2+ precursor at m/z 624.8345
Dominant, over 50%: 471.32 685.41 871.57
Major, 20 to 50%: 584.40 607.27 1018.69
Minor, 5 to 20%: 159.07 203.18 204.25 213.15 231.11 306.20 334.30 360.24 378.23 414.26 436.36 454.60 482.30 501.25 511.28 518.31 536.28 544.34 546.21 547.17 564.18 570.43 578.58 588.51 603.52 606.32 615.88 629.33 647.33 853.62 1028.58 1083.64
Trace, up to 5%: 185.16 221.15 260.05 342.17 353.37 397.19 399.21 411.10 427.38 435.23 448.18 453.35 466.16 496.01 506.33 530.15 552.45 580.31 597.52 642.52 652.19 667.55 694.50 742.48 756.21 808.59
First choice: ETFWTIGPIGK (very high, 99%)
Mods: none
Elemental formula: C60H89N13O16
Theoretical neutral mass: 1247.6550 Da
Precursor mass error: -0.5 ppm
Share of listed intensity explained: 65%
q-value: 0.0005
Order not fixed by the main ion series: E1-T2, P8-I9, G10-K11
Peak labels: 204.25 [y2] | 414.26 [y4] | 471.32 [y5] | 584.40 [y6] | 685.41 [y7] | 871.57 [y8] | 436.36 [y8^2] | 1018.69 [y9] | 231.11 [b2] | 378.23 [b3] | 564.18 [b4] | 397.19 [y4-NH3] | 334.30 [y7-H2O^2] | 213.15 [b2-H2O] | 360.24 [b3-H2O] | 546.21 [b4-H2O] | 647.33 [b5-H2O] | 1028.58 [b9-NH3] | 203.18 [a2] | 536.28 [a4] | 615.88 [precursor-H2O^2] | 159.07 [imm(W)]

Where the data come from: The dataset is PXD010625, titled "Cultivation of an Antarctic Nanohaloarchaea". The sample: run type: fraction series; organism: Candidatus Nanohaloarchaeum antarcticus with Halorubrum lacusprofundi (enrichment co-culture); material: cells (whole cell protein extract); extract: SDS-PAGE gel slice, in-gel trypsin digest; fraction: gel slice 175-315 kDa. Digested with trypsin. Instrument: Orbitrap Fusion Lumos. Fragment masses are of low resolution, good to about 0.5 m/z.